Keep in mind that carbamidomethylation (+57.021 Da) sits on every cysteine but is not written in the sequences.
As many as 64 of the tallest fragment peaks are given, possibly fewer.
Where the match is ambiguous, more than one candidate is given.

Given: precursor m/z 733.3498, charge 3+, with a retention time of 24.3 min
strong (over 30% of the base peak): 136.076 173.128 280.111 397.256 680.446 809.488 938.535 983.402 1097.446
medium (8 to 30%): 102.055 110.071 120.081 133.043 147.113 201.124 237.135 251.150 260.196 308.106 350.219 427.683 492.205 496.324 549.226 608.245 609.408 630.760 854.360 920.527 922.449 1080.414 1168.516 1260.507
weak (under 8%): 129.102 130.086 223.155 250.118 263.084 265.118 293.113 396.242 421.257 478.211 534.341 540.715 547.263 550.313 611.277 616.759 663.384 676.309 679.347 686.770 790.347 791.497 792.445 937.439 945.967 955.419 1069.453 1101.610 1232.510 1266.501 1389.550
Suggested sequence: CFFRQDENYEEAIVHLK [99%]
Modifications: only the fixed ones
Formula: C98H144N26O30S
Precursor mass error: +0.6 ppm
Intensity explained: 82%
Bond coverage: 13 of 16
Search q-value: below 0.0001
Order not fixed by the main ion series: C1-F2, F3-R4, Q5-D6
What each peak is: 147.113 y1; 260.196 y2; 397.256 y3; 496.324 y4; 609.408 y5; 680.446 y6; 809.488 y7; 938.535 y8; 945.967 y15^2+; 308.106 b2; 611.277 b4; 854.360 b6; 427.683 b6^2+; 983.402 b7; 492.205 b7^2+; 1097.446 b8; 549.226 b8^2+; 1260.507 b9; 630.760 b9^2+; 1389.550 b10; 129.102 y1-18; 130.086 y1-17; 396.242 y7-18^2+; 920.527 y8-18; 1080.414 b8-17; 540.715 b8-17^2+; 686.770 b10-17^2+; 133.043 a1; 280.111 a2; 1069.453 a8; 1232.510 a9; 223.155 internal HL-28; 237.135 internal VH; 251.150 internal HL; 265.118 internal YE-28; 293.113 internal YE; 350.219 internal IVH; 421.257 internal AIVH; 547.263 internal FRQD; 102.055 Imm-E; 110.071 Imm-H; 120.081 Imm-F; 136.076 Imm-Y

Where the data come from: Proteolysis: trypsin. MS instrument: Orbitrap Exploris 480.